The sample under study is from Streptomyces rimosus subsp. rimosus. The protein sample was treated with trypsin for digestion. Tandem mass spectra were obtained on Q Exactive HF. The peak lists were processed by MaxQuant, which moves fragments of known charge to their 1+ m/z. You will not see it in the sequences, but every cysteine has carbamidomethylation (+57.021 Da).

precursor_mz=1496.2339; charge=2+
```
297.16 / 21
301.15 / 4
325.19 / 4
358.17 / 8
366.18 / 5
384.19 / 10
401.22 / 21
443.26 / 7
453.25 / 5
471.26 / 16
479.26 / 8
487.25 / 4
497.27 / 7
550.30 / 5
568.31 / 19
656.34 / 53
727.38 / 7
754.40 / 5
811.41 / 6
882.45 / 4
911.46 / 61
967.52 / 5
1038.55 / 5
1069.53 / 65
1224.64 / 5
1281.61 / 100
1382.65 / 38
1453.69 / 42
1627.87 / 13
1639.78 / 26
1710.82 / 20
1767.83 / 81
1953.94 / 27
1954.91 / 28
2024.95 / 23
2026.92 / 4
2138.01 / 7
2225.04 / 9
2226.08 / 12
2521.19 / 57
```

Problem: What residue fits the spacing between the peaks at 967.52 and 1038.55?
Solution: The spacing comes out at 71.03. That corresponds to alanine (A), residue mass 71.04.

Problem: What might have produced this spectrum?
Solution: TAQGLPAQSLAWGAWATPDGTPSAPSAPER
Assignment confidence: 0.99

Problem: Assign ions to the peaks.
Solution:
ion	m/z
y13	1281.61
y18	1767.83
y11	1069.53
y9	911.46
y25	2521.19
y6	656.34
y15	1453.69
y14	1382.65
y16	1639.78
y20	2024.95
PAQ internal	297.16
y3	401.22
y17	1710.82
b6	568.31
b5	471.26
y3-NH3	384.19
y22	2225.04
b4	358.17
a5	443.26
y21	2138.01
PAQSL internal	497.27
y7	727.38
b10	967.52
b5-H2O	453.25
b11	1038.55
b6-H2O	550.30
b12	1224.64
b3	301.15

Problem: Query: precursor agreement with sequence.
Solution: theoretical_mz=1496.2334; error=+0.3 ppm.

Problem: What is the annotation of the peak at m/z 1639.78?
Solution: The m/z 1639.78 peak is y16, meaning the last 16 residues (WATPDGTPSAPSAPER), charge 1+.

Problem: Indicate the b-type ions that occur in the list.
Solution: b3, b4, b5, b6, b10, b11 and b12.